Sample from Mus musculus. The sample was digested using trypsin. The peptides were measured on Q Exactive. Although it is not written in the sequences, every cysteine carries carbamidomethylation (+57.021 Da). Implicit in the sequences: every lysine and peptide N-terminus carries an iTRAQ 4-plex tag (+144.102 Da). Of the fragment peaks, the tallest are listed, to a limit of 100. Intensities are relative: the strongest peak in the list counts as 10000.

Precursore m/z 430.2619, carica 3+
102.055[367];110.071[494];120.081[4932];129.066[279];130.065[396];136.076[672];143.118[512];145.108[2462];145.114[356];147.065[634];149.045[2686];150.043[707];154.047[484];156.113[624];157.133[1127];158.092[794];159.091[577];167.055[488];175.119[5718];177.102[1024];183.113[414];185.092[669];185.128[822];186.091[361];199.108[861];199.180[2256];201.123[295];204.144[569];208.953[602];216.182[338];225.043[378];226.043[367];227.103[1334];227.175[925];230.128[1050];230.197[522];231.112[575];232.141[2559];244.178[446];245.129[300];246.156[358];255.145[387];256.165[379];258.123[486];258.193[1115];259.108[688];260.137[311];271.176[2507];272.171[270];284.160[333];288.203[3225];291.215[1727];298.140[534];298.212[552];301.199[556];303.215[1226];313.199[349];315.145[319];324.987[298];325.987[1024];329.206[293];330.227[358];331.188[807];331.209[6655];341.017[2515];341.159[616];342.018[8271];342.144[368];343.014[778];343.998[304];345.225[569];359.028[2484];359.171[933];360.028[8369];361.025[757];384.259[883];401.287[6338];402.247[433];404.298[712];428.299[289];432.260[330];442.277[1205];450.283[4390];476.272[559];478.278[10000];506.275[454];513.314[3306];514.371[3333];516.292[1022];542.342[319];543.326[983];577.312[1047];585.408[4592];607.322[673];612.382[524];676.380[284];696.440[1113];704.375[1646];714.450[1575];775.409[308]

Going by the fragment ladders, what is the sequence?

The precursor sits at m/z 430.2619 with charge 3+, so the neutral mass is 1287.764 Da.

In the y series, reading runs from the C-terminus and begins at water plus a proton (19.018):
y1 175.119: +156.101 = R
y2 288.203: +113.084 = L/I
y3 401.287: +113.084 = L/I
y4 514.371: +113.084 = L/I
y5 585.408: +71.037 = A
y6 714.450: +129.042 = E
Going from the last y ion to the whole peptide (MH+): 574.32 = an open gap

Start at 1.007 (a proton) and follow the b series from the N-terminus:
b1 232.141: +231.134 = S with the terminal +144.10
b2 331.209: +99.068 = V
b3 478.278: +147.069 = F
b5 704.375: +226.097 = possibly E + P
b6 775.409: +71.034 = A

Across the two ladders, b 478.278 to the complement of y 714.450: 97.05 = P

The peptide comes out as SVFPEAIIIR, calculated mass 1287.767 Da. The mass differences alone cannot distinguish L from I.

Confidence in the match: 99%
Assignments:
| m/z | ion |
|---|---|
| 175.119 | y1 |
| 288.203 | y2 |
| 401.287 | y3 |
| 514.371 | y4 |
| 585.408 | y5 |
| 714.450 | y6 |
| 232.141 | b1 |
| 331.209 | b2 |
| 478.278 | b3 |
| 704.375 | b5 |
| 775.409 | b6 |
| 158.092 | y1-NH3 |
| 271.176 | y2-NH3 |
| 384.259 | y3-NH3 |
| 696.440 | y6-H2O |
| 313.199 | b2-H2O |
| 204.144 | a1 |
| 303.215 | a2 |
| 450.283 | a3 |
| 676.380 | a5 |
| 157.133 | AI-CO internal |
| 185.128 | AI internal |
| 199.108 | PE-CO internal |
| 199.180 | II-CO internal |
| 227.103 | PE internal |
| 227.175 | II internal |
| 245.129 | FP internal |
| 298.140 | PEA internal |
| 298.212 | AII internal |
| 102.055 | imm. E |
| 120.081 | imm. F |
| 145.108 | tag ion |